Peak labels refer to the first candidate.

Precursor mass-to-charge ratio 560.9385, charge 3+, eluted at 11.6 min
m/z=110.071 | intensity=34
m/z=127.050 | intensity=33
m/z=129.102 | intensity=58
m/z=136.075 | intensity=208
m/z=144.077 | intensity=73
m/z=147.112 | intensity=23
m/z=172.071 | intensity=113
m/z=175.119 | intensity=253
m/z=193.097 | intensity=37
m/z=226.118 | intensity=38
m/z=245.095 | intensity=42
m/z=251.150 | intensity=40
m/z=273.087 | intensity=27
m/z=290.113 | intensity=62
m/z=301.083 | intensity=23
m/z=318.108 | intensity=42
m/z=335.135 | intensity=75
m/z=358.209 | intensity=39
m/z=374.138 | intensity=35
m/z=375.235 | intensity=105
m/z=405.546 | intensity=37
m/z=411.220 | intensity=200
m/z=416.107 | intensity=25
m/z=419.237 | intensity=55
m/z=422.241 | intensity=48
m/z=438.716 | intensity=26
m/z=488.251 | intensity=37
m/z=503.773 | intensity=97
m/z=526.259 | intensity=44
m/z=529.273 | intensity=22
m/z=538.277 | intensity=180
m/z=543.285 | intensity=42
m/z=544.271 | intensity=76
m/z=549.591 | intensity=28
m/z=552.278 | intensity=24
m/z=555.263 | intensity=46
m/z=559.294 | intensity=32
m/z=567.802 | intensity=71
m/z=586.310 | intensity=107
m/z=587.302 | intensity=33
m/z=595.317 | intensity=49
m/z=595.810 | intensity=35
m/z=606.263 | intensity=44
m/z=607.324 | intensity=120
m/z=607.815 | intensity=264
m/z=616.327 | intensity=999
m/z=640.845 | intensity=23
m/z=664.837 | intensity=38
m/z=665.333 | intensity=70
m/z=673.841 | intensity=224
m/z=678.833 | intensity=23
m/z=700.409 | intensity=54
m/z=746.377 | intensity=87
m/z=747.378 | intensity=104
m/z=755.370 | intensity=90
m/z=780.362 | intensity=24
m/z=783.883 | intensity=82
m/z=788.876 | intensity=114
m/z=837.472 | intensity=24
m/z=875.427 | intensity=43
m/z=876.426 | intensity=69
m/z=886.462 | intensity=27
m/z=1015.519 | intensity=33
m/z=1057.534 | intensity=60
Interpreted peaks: {"y1": 175.119, "y5++": 358.209, "y7++": 422.241, "y8++": 503.773, "y9++": 567.802, "y10++": 616.327, "y11++": 673.841, "y12++": 755.370, "y13++": 783.883, "b2": 172.071, "b3": 335.135, "y10-NH3++": 607.815, "y11-H2O++": 664.837, "y11-NH3++": 665.333, "b3-NH3": 318.108, "a2": 144.077, "prec-NH3+++": 555.263, "internal PQ": 226.118, "immonium Y": 136.075}
Best candidate: NGYDPQYGARPMRR, firm, 99%
Chemical formula: C71H109N25O21S
Calculated monoisotopic mass: 1679.7951 Da
Precursor error: -0.8 ppm
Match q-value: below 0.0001
Organism: Akkermansia muciniphila
Measured neutral mass: 1679.794 Da
Order taken from the database: G8-A9, R10-R13

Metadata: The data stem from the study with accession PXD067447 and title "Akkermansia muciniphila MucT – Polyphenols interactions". Sample organism: Akkermansia muciniphila ATCC BAA-835. Sample details: strain: MucT (ATCC BAA-835); material: cells; medium: basal medium; treatment: vehicle control; time: 21 h. Digestion protease: trypsin. Instrument used: Orbitrap Exploris 480. Fragmentation used: HCD.